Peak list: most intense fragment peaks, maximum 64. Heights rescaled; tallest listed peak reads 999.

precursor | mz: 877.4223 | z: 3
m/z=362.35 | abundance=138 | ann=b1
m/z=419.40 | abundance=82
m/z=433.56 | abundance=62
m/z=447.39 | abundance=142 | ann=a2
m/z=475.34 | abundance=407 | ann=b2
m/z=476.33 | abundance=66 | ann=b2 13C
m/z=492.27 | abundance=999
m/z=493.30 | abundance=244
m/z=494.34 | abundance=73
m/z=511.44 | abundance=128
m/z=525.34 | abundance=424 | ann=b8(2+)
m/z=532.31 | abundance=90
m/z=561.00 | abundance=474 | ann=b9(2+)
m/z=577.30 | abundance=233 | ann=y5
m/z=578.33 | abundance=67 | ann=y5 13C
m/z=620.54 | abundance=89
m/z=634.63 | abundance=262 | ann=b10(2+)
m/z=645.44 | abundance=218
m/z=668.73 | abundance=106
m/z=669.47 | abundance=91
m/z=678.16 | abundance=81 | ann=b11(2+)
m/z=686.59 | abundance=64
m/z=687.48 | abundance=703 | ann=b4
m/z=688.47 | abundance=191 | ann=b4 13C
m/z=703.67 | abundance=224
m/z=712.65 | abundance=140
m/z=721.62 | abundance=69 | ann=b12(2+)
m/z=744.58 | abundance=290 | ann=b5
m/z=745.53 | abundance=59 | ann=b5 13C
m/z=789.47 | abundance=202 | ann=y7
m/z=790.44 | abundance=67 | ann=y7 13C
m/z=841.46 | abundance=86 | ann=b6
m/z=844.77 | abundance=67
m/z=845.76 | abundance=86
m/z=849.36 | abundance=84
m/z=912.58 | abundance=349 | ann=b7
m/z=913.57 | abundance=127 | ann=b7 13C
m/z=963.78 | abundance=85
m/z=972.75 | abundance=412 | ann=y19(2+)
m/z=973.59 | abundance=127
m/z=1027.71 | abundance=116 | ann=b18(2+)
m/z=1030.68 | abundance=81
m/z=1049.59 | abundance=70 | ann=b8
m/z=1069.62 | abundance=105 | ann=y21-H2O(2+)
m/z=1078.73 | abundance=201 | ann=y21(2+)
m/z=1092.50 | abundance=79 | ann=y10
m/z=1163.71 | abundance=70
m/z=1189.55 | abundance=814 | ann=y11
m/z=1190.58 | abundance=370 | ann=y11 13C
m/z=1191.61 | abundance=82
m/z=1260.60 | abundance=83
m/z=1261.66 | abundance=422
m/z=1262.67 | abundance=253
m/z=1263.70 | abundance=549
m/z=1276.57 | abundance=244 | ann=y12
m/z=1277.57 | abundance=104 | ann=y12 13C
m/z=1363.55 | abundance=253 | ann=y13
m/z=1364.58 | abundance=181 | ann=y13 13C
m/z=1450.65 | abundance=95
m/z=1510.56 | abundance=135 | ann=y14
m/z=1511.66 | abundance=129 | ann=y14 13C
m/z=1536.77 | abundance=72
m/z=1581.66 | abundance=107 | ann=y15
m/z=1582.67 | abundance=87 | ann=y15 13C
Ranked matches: {"(+304.21)-GLPN(+0.98)GPAHAFSSPSESPDSTVDR": "confident"}
PTMs: an iTRAQ 8-plex tag on the N-terminus and deamidation on N4; Molecular formula: C105[13C]7H172N31[15N]O41; Calculated mass: 2629.2563 Da; Precursor mass error: -4.3 ppm; Backbone bonds with an ion: 14 of 22; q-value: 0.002; Observed mass: 2629.245 Da

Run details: Sample organism: Rattus rattus. Sample details: material: INS-1E insulinoma cells; strain: INS-1E. Digestion: trypsin. The spectra come from LTQ Orbitrap Velos, and fragmentation was by CID. Expect fragment mass errors of up to 0.5 m/z.